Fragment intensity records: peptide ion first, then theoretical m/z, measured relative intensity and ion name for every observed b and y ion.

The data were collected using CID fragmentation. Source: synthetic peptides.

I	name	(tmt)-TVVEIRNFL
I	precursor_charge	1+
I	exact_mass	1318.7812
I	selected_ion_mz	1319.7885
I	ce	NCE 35
       m/e        int assignment
   430.286         19         b2
   529.355         40         b3
   549.314         10         y4
   658.397         99         b4
   662.398        100         y5
   771.481         38         b5
   791.441          3         y6
   890.509          1         y7
   927.582         34         b6
   989.578          7         y8
  1041.625         20         b7
  1188.694         15         b8

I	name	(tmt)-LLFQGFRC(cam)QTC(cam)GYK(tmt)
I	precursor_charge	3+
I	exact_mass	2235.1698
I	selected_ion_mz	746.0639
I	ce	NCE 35
       m/e        int assignment
   343.254         12         b1
   376.276         14         y1
   378.699          2       y4²⁺
   429.223          2       y5²⁺
   456.338          7         b2
   539.339          2         y2
   546.332          7       b7²⁺
   596.361          9         y3
   603.407          7         b3
   626.347          2       b8²⁺
   651.318          2       y8²⁺
   690.376          6       b9²⁺
   724.852        100       y9²⁺
   731.465         14         b4
   740.900          9      b10²⁺
   753.363          2      y10²⁺
   756.391          4         y4
   788.487          5         b5
   817.392          8      y11²⁺
   820.916          3      b11²⁺
   849.426          3      b12²⁺
   857.439          5         y5
   890.927         10      y12²⁺
   930.958          5      b13²⁺
   935.555          4         b6
   947.469         27      y13²⁺
   985.497          2         y6
  1145.528          2         y7

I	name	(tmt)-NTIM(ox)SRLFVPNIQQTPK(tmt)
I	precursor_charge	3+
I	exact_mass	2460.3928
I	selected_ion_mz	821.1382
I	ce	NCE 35
       m/e        int assignment
   376.276         40         y1
   473.328        100         y2
   474.760         20       b6²⁺
   574.376         40         y3
   577.840         40       y8²⁺
   604.837         20       b8²⁺
   654.371         40       b9²⁺
   702.435         40         y4
   759.919         40      b11²⁺
   792.412         40         b5
   830.493         20         y5
   880.490         40      b13²⁺
   944.519         40      b14²⁺
   995.043         40      b15²⁺
  1154.673        100         y8
  1307.734         40         b9

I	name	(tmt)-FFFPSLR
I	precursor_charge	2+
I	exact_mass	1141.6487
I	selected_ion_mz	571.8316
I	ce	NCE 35
       m/e        int assignment
   175.119         22         y1
   288.203          5         y2
   375.235          2         y3
   377.239         36         b1
   472.288         31         y4
   524.307         55         b2
   619.356         45         y5
   671.375        100         b3
   766.425         71         y6
   768.428          5         b4
   855.460         48         b5
   968.544         56         b6

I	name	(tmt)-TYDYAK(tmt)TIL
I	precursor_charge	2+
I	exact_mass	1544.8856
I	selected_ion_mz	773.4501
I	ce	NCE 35
       m/e        int assignment
   331.218          7         b1
   494.281          6         b2
   600.837         26       b6²⁺
   608.345          5       y8²⁺
   609.308        100         b3
   651.361         47       b7²⁺
   703.492          8         y4
   707.903         96       b8²⁺
   843.409          8         b5
   937.592         74         y6
  1052.619         10         y7
  1215.682         12         y8

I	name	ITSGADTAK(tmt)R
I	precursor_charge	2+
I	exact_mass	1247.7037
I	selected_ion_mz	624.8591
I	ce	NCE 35
       m/e        int assignment
   215.139          3         b2
   302.171          5         b3
   359.193          1         b4
   410.248          9       y5²⁺
   430.230          4         b5
   445.766          5       y6²⁺
   474.277         15       y7²⁺
   517.793         57       y8²⁺
   532.377          8         y2
   537.803          3       b9²⁺
   545.257         11         b6
   568.317         57       y9²⁺
   603.414        100         y3
   646.304          3         b7
   704.462         16         y4
   819.489         11         y5
   890.526          5         y6
   947.547          5         y7
  1034.579         17         y8
  1074.599         27         b9
  1135.627          1         y9

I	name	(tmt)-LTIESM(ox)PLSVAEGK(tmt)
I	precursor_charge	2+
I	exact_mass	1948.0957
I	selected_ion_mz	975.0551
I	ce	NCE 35
       m/e        int assignment
   343.254         14         b1
   376.276          8         y1
   433.297         46         y2
   444.302         20         b2
   557.386         23         b3
   562.340         16         y3
   632.344          2      y10²⁺
   633.377         40         y4
   686.429         55         b4
   732.445         15         y5
   773.461         36         b5
   819.477         28         y6
   920.496         43         b6
   932.561          5         y7
  1017.549          2         b7
  1029.614        100         y8
  1130.633         10         b8
  1176.650          8         y9
  1217.665          5         b9
  1263.682         20        y10
  1316.733          5        b10
  1387.770          5        b11
  1392.724         12        y11
  1505.808          4        y12
  1516.813         11        b12
  1573.834          1        b13
  1606.856          7        y13